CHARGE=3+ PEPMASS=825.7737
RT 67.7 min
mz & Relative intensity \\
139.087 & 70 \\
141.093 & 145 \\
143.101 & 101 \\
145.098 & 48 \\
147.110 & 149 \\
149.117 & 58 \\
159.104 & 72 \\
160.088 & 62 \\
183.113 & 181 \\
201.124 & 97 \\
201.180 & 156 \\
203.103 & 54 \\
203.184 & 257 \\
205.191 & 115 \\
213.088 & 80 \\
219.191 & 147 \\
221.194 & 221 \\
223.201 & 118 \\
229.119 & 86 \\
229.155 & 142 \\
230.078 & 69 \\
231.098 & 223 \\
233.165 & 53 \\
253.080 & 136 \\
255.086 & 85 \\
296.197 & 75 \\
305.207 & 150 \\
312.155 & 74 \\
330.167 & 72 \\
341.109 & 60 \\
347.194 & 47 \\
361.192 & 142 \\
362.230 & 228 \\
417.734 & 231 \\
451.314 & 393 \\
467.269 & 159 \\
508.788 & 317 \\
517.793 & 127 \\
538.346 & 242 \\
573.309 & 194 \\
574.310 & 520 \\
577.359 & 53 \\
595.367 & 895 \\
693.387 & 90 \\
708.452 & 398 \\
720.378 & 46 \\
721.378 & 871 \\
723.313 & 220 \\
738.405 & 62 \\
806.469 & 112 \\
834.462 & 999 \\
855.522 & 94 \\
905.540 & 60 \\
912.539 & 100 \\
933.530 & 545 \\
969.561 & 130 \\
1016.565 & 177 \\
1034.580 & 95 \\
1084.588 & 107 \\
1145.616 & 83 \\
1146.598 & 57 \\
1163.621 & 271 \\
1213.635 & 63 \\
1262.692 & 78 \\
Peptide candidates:
1) [iTRAQ8plex]-GPDFLVTEVEN[Deamidated]GGFLGSK[iTRAQ8plex] 99%
PTMs: an iTRAQ 8-plex tag on the N-terminus, deamidation on N11 and an iTRAQ 8-plex tag on K18; Elemental formula: C98[13C]14H175N25[15N]2O35; Error: -6.5 ppm; Matched intensity: 65%; Bonds covered: 16 of 17; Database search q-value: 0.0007; Protein's organism: Sus scrofa; Stretches of unproven order: P2-D3
Identified fragments: VT-H2O internal 183.113, VT internal 201.124, TE-CO internal 203.103, PD internal 213.088, EV internal 229.119, N[Deamidated]GG internal 230.078, TE internal 231.098, VTE-H2O internal 312.155, VTE internal 330.167, b_1 362.230, y_1 451.314, y_2 538.346, b_3 574.310, y_3-H2O 577.359, y_3 595.367, a_4 693.387, y_4 708.452, b_4 721.378, a_5 806.469, b_5 834.462, y_5 855.522, a_6 905.540, y_6 912.539, b_6 933.530, y_7 969.561, b_7-H2O 1016.565, b_7 1034.580, y_8 1084.588, b_8-H2O 1145.616, b_8 1163.621, y_9 1213.635, b_9 1262.692

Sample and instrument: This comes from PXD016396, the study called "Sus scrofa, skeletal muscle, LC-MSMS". Sample origin: Sus scrofa domesticus. Conditions of this sample: run type: fraction series; strain: Duroc x Landrace x Large White crossbred; material: longissimus dorsi skeletal muscle; multiplexed diets: control (1.31% lysine), lysine deficiency (0.83% lysine), lysine rescue, pooled reference; fraction: 12. Proteins were digested with trypsin. MS2 spectra: HCD, acquired on Orbitrap Fusion.